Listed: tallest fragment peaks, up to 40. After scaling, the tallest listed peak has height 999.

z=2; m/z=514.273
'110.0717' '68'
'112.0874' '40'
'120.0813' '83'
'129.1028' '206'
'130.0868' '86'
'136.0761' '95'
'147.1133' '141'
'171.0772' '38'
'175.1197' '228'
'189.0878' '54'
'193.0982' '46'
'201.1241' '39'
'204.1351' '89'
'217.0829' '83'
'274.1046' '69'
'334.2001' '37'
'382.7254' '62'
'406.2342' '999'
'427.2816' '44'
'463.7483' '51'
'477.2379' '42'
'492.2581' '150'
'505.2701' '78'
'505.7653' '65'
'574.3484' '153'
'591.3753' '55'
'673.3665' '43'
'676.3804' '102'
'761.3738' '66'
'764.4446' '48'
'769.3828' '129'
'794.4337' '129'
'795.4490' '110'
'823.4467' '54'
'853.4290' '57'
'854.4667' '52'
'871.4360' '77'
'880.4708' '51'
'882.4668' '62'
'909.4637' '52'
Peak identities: 112.0874 (Imm-R-NH3); 120.0813 (Imm-F); 136.0761 (Imm-Y); 175.1197 (y1); 189.0878 (a2); 217.0829 (b2); 274.1046 (b3); 406.2342 (y6++); 427.2816 (y3-NH3); 463.7483 (y7++); 505.2701 (prec-H2O++); 574.3484 (y4-NH3); 591.3753 (y4); 794.4337 (y6-NH3); 853.4290 (b7); 909.4637 (y7-NH3)
Candidate sequences:
#1 TDGYFIRR (prob. 99%)
Mods: none; Molecular formula: C46H70N14O13; Monoisotopic mass: 1026.5247 Da; Share of listed intensity explained: 55%; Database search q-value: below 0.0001; Taxon: Methanococcus maripaludis; Order not fixed by the main ion series: F5-R7

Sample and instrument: The study covers Nitratidesulfovibrio vulgaris str. Hildenborough and Methanococcus maripaludis S2. Sample conditions: material: whole cells; medium: CCMA medium, anaerobic, 37 °C; time: stationary phase. The protease here was trypsin. Note that the data were acquired on Orbitrap Exploris 480 with HCD fragmentation.